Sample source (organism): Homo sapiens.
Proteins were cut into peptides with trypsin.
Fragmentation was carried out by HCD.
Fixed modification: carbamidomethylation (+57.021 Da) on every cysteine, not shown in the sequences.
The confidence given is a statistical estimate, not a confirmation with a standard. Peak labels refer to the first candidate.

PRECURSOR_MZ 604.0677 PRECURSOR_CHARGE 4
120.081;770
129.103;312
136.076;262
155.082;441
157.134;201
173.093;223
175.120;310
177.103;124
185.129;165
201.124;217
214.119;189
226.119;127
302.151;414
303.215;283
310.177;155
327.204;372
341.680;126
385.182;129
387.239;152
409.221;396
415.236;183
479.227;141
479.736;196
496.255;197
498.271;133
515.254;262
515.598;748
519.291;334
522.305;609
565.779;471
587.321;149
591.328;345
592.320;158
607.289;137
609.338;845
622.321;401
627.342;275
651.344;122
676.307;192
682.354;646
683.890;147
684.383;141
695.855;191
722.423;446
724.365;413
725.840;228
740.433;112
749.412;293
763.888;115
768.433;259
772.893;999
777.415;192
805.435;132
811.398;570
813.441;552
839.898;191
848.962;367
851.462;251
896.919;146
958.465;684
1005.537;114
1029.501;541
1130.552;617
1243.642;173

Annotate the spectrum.
imm(F) at 120.08 | imm(Y) at 136.08 | int(PG) at 155.08 | a(2) at 173.09 | y(1) at 175.12 | int(PGF) at 302.15 | y(2) at 303.22 | y(5)^2 at 341.68 | y(3)-17 at 415.24 | y(7)^2 at 479.74 | b(5)-18 at 496.26 | y(8)^2 at 515.25 | y(13)^3 at 515.60 | y(4) at 519.29 | y(9)^2 at 565.78 | int(PGFLTA) at 587.32 | b(6)-18 at 609.34 | y(10)^2 at 622.32 | b(6) at 627.34 | y(5) at 682.35 | y(11)^2 at 695.86 | b(7)-18 at 722.42 | y(12)^2 at 724.37 | b(7) at 740.43 | y(13)-18^2 at 763.89 | y(13)^2 at 772.89 | y(6) at 811.40 | b(8)-18 at 851.46 | y(7) at 958.47 | b(10)-18 at 1005.54 | y(8) at 1029.50 | y(9) at 1130.55 | y(10) at 1243.64

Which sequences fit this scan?
* EAANKLIEPGFLTAFEYSEKR (almost certain)

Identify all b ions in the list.
b6 and b7.

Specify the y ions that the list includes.
y1, y2, y4, y5, y6, y7, y8, y9, y10, y11, y12 and y13.